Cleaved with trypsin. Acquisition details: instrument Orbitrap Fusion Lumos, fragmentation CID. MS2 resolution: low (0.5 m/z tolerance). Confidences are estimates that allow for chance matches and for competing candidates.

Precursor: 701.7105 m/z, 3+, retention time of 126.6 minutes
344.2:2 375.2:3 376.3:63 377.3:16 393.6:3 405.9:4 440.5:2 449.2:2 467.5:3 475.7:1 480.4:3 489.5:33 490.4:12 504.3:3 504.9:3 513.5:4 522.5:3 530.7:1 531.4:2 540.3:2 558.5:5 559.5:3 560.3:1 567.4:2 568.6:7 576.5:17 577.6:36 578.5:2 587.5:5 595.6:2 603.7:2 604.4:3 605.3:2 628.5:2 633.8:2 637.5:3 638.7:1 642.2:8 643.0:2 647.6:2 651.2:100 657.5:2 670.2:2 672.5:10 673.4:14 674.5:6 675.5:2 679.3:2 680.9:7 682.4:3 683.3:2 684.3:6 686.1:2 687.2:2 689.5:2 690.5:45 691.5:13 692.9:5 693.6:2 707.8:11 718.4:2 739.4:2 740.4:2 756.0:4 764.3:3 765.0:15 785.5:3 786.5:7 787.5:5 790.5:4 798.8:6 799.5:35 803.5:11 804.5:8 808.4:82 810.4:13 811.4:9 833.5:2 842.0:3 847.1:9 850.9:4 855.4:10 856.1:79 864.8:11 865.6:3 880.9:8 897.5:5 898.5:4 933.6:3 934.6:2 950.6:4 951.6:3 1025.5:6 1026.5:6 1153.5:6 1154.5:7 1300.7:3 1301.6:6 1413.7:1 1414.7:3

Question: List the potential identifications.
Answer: (tmt)-SYSDGASQQFLNSIK(tmt)
How sure: secure

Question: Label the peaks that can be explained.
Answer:
  376.3 y(1)
  489.5 y(2)
  576.5 y(3)
  690.5 y(4)
  803.5 y(5)
  950.6 y(6)
  480.4 b(2)
  567.4 b(3)
  682.4 b(4)
  739.4 b(5)
  810.4 b(6)
  897.5 b(7)
  1025.5 b(8)
  1153.5 b(9)
  577.6 b(9)^2
  1300.7 b(10)
  651.2 b(10)^2
  1413.7 b(11)
  707.8 b(11)^2
  864.8 b(14)^2
  558.5 y(3)-H2O
  672.5 y(4)-H2O
  673.4 y(4)-NH3
  785.5 y(5)-H2O
  786.5 y(5)-NH3
  933.6 y(6)-NH3
  855.4 b(14)-H2O^2
  377.3 y(1) 13C
  490.4 y(2) 13C
  674.5 y(4)-NH3 13C
  691.5 y(4) 13C
  811.4 b(6) 13C
  934.6 y(6)-NH3 13C